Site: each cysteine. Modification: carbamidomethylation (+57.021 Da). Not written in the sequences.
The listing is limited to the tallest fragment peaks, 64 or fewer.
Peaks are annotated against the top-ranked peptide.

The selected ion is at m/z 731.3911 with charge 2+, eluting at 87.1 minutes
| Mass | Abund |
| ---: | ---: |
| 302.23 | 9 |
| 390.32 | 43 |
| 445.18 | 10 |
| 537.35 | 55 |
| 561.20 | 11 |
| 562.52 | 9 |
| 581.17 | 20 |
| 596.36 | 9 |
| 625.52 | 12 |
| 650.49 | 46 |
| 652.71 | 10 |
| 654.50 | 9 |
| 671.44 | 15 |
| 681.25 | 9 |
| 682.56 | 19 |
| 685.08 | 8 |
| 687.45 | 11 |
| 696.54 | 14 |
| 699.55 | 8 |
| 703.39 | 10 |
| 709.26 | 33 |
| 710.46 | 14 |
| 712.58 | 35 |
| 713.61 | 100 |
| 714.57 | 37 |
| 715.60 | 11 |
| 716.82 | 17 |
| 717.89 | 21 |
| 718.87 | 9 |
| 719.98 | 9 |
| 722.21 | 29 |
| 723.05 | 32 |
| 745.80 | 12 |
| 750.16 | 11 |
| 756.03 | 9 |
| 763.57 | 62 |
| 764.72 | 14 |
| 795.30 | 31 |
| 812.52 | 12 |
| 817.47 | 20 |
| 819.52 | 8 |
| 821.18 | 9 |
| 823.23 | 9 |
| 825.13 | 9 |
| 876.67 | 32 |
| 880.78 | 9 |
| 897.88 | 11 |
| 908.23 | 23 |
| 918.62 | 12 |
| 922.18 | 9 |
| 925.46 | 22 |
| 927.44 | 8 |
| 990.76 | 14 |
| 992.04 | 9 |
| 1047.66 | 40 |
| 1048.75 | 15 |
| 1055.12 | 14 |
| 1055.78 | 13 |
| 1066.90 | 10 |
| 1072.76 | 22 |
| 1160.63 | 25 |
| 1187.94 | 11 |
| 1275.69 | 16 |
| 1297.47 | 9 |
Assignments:
390.32 y4
537.35 y5 +F
650.49 y6 +L
763.57 y7 +L
876.67 y8 +L
990.76 y9 +N
1047.66 y10 +G
1160.63 y11 +L
581.17 y11^2
1275.69 y12 +D
302.23 b2 +WD
699.55 b6
812.52 b7 +L
925.46 b8 +L
1072.76 b9 +F
764.72 y7 M+1
1048.75 y10 M+1
ID: WDLGNLLLFN[Deamidated]GAK
Confidence in the match: 95%
Other possibilities: none close
Mods: deamidation on N10
Theoretical neutral mass: 1460.7664 Da
Backbone bonds with an ion: 9 of 12
Taxon: Mus musculus
Observed mass: 1460.768 Da

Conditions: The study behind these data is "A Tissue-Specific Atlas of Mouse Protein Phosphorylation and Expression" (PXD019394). Sample source (organism): Mus musculus. Sample details: run type: fraction series; material: brain; extract: whole proteome, in-gel tryptic digest; fraction: 1. Digestion: trypsin. Instrument = LTQ Orbitrap; fragmentation = CID. Fragment m/z values are accurate only to about 0.5.